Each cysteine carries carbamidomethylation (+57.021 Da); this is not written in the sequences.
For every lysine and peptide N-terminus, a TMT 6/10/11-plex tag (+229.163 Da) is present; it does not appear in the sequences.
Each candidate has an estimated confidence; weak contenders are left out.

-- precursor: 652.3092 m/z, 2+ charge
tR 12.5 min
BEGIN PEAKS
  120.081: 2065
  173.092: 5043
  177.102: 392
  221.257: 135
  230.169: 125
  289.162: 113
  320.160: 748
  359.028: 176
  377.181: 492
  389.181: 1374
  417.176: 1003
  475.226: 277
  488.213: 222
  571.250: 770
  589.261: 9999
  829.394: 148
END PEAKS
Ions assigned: 289.16 -> y3 | 475.23 -> y5 | 829.39 -> b5 | 230.17 -> tag ion
Peptide matches:
1. YYASDGEGGR (prob. 60%)
2. anything else (prob. 40%)

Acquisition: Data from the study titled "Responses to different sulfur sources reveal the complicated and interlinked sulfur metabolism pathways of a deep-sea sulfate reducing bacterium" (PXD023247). The sample comes from Oceanidesulfovibrio marinus. Sample details: run type: fraction series; strain: CS1; material: cells. Digestion: trypsin. Spectra were acquired by HCD fragmentation; the instrument was Q Exactive Plus.